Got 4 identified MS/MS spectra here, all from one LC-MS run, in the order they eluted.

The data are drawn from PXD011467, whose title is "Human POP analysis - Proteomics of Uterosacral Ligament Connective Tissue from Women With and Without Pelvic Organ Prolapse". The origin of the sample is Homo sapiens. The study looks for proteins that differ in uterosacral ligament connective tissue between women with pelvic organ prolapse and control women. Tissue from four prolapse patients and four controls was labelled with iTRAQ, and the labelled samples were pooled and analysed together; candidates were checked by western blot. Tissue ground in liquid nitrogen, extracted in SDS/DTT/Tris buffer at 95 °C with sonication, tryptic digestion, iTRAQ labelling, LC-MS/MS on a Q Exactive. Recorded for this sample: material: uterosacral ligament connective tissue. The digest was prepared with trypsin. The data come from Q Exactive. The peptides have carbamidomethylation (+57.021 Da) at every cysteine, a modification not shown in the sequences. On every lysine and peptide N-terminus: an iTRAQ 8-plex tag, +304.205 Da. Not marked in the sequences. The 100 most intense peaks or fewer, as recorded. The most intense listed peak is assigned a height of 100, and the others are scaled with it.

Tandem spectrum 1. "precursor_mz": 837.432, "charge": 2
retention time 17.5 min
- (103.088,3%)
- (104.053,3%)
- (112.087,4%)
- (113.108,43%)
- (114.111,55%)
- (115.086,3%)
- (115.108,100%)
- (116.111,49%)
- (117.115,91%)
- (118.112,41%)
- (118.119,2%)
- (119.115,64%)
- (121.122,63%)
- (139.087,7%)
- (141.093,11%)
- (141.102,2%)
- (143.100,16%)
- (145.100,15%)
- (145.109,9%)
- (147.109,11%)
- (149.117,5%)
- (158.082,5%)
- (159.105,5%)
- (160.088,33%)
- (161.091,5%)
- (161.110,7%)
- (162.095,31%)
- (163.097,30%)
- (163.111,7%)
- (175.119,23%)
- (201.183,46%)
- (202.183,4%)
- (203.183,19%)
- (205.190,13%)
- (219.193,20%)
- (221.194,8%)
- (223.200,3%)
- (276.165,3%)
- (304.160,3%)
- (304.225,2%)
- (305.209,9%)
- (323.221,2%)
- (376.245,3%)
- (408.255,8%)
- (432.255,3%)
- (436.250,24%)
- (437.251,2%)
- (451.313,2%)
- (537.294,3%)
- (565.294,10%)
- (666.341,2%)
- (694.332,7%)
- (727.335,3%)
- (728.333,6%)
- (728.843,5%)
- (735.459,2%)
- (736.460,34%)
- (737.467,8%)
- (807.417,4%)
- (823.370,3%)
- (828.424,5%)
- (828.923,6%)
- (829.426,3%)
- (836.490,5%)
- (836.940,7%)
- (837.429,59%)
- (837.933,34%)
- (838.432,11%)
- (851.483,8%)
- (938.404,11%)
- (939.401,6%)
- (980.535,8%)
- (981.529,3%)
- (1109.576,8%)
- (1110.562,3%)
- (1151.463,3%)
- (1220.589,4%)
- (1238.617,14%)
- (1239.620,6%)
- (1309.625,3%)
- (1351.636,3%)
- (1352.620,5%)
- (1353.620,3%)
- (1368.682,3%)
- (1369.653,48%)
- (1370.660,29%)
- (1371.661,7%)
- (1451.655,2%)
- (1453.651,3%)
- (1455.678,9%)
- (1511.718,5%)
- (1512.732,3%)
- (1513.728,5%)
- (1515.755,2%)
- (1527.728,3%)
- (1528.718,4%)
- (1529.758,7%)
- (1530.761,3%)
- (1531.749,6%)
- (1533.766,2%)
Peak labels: 175.12 y1 | 304.16 y2 | 736.46 y3 | 851.48 y4 | 980.54 y5 | 1109.58 y6 | 1238.62 y7 | 436.25 b1 | 565.29 b2 | 694.33 b3 | 823.37 b4 | 938.40 b5 | 1220.59 y7-H2O | 408.26 a1 | 537.29 a2 | 666.34 a3 | 828.42 precursor-H2O++ | 837.43 precursor++ | 104.05 M immonium | 112.09 R-NH3 immonium | 113.11 reporter ion | 114.11 reporter ion | 115.11 reporter ion | 116.11 reporter ion | 117.12 reporter ion | 118.11 reporter ion | 118.12 reporter ion | 119.12 reporter ion | 121.12 reporter ion | 437.25 b1 iso1 | 737.47 y3 iso1 | 828.92 precursor-H2O++ iso1 | 829.43 precursor-H2O++ iso2 | 837.93 precursor++ iso1 | 838.43 precursor++ iso2 | 939.40 b5 iso1 | 1239.62 y7 iso1
Rank 1: MEEEDKER (99%)

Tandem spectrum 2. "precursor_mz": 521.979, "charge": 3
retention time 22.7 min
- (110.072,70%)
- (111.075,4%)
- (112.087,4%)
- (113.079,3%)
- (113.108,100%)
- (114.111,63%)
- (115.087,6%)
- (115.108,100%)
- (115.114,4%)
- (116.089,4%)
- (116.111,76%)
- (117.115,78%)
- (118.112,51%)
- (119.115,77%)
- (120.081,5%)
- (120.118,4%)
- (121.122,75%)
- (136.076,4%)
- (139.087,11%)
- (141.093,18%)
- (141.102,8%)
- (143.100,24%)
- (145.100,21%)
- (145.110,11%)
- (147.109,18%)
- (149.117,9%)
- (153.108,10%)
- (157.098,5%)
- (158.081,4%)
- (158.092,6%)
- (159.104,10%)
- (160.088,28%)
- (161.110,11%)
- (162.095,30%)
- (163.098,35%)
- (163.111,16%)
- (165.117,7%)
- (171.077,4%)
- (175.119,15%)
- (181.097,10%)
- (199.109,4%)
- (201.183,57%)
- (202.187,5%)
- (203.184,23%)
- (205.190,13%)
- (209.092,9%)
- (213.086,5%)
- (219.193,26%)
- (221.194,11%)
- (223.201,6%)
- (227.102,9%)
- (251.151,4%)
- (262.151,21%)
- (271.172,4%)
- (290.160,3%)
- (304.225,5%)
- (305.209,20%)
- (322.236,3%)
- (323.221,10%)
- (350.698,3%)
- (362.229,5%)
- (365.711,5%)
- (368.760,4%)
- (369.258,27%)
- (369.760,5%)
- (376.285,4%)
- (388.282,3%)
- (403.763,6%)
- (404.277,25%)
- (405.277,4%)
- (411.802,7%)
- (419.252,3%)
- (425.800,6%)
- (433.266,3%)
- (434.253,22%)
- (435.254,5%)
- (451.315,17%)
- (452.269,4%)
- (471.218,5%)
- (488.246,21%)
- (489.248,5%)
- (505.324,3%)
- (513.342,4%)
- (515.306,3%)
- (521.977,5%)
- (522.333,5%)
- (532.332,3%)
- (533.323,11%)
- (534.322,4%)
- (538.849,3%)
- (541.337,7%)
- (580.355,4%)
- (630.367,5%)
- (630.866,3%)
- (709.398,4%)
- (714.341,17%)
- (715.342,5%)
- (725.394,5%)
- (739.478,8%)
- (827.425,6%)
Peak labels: 175.12 y1 | 262.15 y2 | 488.25 y4 | 714.34 y6 | 827.43 y7 | 369.26 b1++ | 425.80 b2++ | 538.85 b4++ | 158.09 y1-NH3 | 471.22 y4-NH3 | 112.09 R-NH3 immonium | 113.11 reporter ion | 114.11 reporter ion | 115.11 reporter ion | 115.11 reporter ion | 116.11 reporter ion | 117.12 reporter ion | 118.11 reporter ion | 119.12 reporter ion | 120.12 reporter ion | 121.12 reporter ion | 369.76 b1++ iso1 | 489.25 y4 iso1 | 715.34 y6 iso1
Rank 1: KLPEPESR (90%)

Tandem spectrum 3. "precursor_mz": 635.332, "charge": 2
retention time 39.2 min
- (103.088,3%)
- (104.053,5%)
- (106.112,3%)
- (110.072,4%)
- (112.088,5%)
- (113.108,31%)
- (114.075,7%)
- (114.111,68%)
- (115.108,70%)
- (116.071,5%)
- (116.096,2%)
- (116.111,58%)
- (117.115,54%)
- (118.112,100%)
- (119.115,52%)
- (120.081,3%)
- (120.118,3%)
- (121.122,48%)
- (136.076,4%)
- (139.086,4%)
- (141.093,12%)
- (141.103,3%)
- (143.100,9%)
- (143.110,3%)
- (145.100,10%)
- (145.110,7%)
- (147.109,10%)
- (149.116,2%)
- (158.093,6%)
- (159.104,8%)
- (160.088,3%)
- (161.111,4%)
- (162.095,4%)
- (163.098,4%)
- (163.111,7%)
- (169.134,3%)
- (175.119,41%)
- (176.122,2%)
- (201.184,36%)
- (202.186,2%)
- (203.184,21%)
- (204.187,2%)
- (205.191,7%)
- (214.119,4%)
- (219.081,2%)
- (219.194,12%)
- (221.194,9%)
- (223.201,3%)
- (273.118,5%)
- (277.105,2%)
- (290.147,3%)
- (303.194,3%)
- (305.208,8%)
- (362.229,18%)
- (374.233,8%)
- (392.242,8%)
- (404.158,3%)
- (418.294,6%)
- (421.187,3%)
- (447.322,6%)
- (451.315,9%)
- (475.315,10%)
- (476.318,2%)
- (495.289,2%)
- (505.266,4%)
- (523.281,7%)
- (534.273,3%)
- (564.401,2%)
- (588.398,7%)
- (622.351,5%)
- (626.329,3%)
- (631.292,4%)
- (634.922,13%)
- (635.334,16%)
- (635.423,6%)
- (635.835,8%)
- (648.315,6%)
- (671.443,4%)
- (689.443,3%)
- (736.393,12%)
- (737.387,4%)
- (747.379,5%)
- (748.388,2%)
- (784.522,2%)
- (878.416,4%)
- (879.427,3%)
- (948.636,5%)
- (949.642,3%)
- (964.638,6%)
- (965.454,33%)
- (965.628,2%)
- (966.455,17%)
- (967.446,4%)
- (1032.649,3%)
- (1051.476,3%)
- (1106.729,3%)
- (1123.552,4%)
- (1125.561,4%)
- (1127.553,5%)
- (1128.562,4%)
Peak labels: 175.12 y1 | 290.15 y2 | 421.19 y3 | 534.27 y4 | 648.32 y5 | 747.38 y6 | 878.42 y7 | 392.24 b1 | 523.28 b2 | 622.35 b3 | 736.39 b4 | 158.09 y1-NH3 | 273.12 y2-NH3 | 404.16 y3-NH3 | 631.29 y5-NH3 | 505.27 b2-H2O | 495.29 a2 | 626.33 precursor-H2O++ | 635.33 precursor++ | 104.05 M immonium | 112.09 R-NH3 immonium | 113.11 reporter ion | 114.11 reporter ion | 115.11 reporter ion | 116.11 reporter ion | 117.12 reporter ion | 118.11 reporter ion | 119.12 reporter ion | 120.12 reporter ion | 121.12 reporter ion | 176.12 y1 iso1 | 635.84 precursor++ iso1 | 748.39 y6 iso1 | 879.43 y7 iso1
Rank 1: SMVNLMDR (99%)

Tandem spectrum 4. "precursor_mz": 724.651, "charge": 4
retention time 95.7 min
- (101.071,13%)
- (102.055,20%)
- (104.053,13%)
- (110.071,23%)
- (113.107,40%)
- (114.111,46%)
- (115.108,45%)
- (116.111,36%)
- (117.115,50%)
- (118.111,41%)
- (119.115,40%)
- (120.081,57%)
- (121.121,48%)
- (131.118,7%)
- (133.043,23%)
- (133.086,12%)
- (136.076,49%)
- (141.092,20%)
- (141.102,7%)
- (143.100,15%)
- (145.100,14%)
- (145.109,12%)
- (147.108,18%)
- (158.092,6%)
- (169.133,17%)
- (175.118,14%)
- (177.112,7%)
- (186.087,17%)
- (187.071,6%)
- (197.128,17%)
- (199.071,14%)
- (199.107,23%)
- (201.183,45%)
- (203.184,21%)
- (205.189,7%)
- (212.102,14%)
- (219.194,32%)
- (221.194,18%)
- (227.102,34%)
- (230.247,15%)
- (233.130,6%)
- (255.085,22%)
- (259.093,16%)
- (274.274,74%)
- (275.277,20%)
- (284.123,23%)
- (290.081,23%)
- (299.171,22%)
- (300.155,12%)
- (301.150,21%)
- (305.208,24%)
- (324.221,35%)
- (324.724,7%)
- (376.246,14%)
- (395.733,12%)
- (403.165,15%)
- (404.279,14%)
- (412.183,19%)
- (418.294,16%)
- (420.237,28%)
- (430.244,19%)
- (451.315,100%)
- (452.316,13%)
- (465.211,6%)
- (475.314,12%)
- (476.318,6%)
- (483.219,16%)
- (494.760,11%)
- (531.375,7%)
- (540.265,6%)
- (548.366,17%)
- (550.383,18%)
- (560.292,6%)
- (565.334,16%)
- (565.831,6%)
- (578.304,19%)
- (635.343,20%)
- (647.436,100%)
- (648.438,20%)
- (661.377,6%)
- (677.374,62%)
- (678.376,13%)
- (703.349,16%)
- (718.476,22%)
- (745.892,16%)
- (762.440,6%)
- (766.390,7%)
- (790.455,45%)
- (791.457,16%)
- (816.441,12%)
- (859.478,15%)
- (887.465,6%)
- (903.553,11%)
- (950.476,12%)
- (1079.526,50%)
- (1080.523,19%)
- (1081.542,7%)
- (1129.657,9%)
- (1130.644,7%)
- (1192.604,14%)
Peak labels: 451.32 y1 | 550.38 y2 | 647.44 y3 | 324.22 y3++ | 718.48 y4 | 903.55 y6 | 1129.66 y8 | 565.33 y8++ | 420.24 b1 | 578.30 b3 | 677.37 b4 | 790.46 b5 | 950.48 b6 | 1079.53 b7 | 1192.60 b8 | 560.29 b3-H2O | 284.12 internal PEG | 299.17 internal INA | 403.17 internal LCE | 412.18 internal PEGQ | 483.22 internal PEGQA | 101.07 Q immonium | 102.06 E immonium | 133.04 C(cam) immonium | 136.08 Y immonium | 113.11 reporter ion | 114.11 reporter ion | 115.11 reporter ion | 116.11 reporter ion | 117.12 reporter ion | 118.11 reporter ion | 119.12 reporter ion | 121.12 reporter ion | 324.72 y3++ iso1 | 452.32 y1 iso1 | 565.83 y8++ iso1 | 648.44 y3 iso1 | 678.38 b4 iso1 | 791.46 b5 iso1 | 1080.52 b7 iso1
Rank 1: DGTVLCELINALYPEGQAPVK (99%)